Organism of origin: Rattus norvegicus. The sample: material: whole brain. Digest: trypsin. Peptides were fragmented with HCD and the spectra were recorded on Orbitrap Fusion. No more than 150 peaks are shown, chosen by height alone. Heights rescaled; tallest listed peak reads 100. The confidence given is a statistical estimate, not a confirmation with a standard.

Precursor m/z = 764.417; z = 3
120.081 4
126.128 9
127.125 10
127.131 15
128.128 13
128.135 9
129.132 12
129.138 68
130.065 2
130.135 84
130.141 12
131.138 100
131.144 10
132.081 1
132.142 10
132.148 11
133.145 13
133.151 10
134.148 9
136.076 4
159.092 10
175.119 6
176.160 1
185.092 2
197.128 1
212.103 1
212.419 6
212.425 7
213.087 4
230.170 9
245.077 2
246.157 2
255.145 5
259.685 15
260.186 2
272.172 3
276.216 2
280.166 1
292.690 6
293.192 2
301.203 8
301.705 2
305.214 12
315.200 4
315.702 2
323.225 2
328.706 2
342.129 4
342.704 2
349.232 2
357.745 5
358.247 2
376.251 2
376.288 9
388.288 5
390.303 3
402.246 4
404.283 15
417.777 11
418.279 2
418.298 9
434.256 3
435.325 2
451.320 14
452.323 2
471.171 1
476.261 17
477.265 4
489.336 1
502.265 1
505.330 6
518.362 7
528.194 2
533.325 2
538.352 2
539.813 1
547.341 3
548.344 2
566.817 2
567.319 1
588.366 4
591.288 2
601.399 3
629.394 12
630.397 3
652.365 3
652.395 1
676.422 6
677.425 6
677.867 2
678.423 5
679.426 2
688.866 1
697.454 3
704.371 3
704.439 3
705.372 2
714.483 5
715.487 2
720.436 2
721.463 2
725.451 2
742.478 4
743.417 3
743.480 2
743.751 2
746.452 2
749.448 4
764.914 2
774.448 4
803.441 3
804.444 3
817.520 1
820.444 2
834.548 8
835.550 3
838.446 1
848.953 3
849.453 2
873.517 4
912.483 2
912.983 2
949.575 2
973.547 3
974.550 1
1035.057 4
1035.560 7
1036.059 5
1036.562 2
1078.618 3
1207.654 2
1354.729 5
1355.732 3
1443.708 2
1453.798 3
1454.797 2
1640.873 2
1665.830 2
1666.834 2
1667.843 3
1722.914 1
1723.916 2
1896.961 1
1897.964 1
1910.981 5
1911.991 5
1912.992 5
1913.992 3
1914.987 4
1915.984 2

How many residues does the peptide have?
14 amino acid residues.

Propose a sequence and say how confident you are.
[+304.2071]-VTM[+15.9949]WVFEEDIGGRK[+304.2071], probability 0.99

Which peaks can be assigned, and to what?
451.320: y1; 721.463: y4; 834.548: y5; 417.777: y5^2+; 949.575: y6; 1078.618: y7; 539.813: y7^2+; 1207.654: y8; 1354.729: y9; 677.867: y9^2+; 1453.798: y10; 820.444: y11^2+; 404.283: b1; 505.330: b2; 652.365: b3; 838.446: b4; 704.439: y4-NH3; 817.520: y5-NH3; 1722.914: y12-CH4SO; 588.366: b3-CH4SO; 774.448: b4-CH4SO; 873.517: b5-CH4SO; 376.288: a1; 120.081: immonium F; 159.092: immonium W; 305.214: cleaved tag; 126.128: tag reporter; 127.125: tag reporter; 127.131: tag reporter; 128.128: tag reporter; 128.135: tag reporter; 129.132: tag reporter; 129.138: tag reporter; 130.135: tag reporter; 130.141: tag reporter; 131.138: tag reporter; 131.144: tag reporter; 132.142: tag reporter; 132.148: tag reporter; 133.145: tag reporter; 133.151: tag reporter; 134.148: tag reporter; 418.279: y5^2+ M+1; 452.323: y1 M+1; 835.550: y5 M+1; 1355.732: y9 M+1; 1454.797: y10 M+1; 1723.916: y12-CH4SO M+1